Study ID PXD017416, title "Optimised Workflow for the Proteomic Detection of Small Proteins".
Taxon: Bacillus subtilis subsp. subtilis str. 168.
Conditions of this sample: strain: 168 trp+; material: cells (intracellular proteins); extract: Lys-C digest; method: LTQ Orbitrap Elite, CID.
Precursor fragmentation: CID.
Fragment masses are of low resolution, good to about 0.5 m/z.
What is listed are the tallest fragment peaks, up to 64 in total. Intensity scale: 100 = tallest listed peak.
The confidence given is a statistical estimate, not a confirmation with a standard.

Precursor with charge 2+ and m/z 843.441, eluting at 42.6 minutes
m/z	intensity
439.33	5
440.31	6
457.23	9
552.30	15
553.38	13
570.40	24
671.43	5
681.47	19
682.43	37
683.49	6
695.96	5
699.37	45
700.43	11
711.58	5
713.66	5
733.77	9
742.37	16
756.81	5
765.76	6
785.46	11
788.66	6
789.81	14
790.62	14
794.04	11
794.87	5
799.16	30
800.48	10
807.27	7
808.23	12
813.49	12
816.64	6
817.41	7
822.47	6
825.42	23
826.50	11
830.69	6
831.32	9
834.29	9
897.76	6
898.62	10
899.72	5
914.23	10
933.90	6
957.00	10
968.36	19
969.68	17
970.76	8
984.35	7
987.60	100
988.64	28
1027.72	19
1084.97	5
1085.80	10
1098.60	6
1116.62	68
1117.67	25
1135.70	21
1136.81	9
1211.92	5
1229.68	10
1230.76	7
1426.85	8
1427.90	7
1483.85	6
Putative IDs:
1) AGNTIIEPTSGNTGIGLA - 0.90
PTMs: none; Theoretical neutral mass: 1684.8632 Da; Bond coverage: 4 of 17; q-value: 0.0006; Taxon: Bacillus subtilis; Residues the ladder does not order: A1-I5, P8-G16, L17-A18
Ions assigned: y11+ (987.60); y12+ +E (1116.62); y13+ +I (1229.68); b5+ (457.23); b6+ +I (570.40); b7+ +E (699.37); b16+ (1483.85); y12-H2O+ (1098.60); b5-H2O+ (439.33); b5-NH3+ (440.31); b6-H2O+ (552.30); b7-H2O+ (681.47); b7-NH3+ (682.43); a7+ (671.43); b15+ or y15-NH3+ (1426.85); b7-NH3+ 13C (683.49); b7+ 13C (700.43); y11+ 13C (988.64); y12+ 13C (1117.67); y13+ 13C (1230.76)